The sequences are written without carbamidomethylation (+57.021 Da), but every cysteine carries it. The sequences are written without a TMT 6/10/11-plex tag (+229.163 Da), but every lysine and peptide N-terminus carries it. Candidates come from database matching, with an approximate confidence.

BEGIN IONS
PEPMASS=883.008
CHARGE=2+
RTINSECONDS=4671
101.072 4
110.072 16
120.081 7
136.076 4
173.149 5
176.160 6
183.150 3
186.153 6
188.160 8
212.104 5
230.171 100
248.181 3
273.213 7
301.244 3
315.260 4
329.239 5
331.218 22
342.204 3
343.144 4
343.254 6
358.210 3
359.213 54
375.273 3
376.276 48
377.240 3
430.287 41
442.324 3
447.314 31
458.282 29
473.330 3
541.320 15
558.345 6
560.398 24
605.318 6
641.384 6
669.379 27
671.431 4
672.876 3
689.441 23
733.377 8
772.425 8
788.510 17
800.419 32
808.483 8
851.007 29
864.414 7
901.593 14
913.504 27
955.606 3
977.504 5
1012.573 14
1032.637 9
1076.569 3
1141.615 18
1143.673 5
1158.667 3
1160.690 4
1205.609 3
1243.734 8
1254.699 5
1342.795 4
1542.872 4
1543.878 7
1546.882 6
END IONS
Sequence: EVM[Oxidation]QMLVELAK (confidence 99%)
Modifications: oxidation on M3 | Formula: C72[13C]8H139N15[15N]2O22S2 | Matched intensity: 80% | Bonds covered: 10 of 10 | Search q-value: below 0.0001 | Measured neutral mass: 1764.001 Da | Stretches of unproven order: none
Fragment matches: immonium Q (101.072) | cleaved tag (230.171) | a1 (331.218) | int. LVE (342.204) | b1 (359.213) | y1 (376.276) | a2 (430.287) | y2 (447.314) | b2 (458.282) | b3-CH4SO (541.320) | y3 (560.398) | b3 (605.318) | b4-CH4SO (669.379) | y4-H2O (671.431) | y4 (689.441) | b4 (733.377) | y5 (788.510) | b5-CH4SO (800.419) | p-CH4SO++ (851.007) | b5 (864.414) | y6 (901.593) | b6-CH4SO (913.504) | b6 (977.504) | b7-CH4SO (1012.573) | y7 (1032.637) | b7 (1076.569) | b8-CH4SO (1141.615) | y8-NH3 (1143.673) | y8 (1160.690) | b8 (1205.609) | y9-CH4SO (1243.734) | b9-CH4SO (1254.699) | y10-CH4SO (1342.795)

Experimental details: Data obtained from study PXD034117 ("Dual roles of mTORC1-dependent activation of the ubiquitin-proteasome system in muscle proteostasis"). The sample under study is from Mus musculus. Experimental condition: material: skeletal muscle. The enzyme used for digestion was trypsin. Run on Q Exactive HF.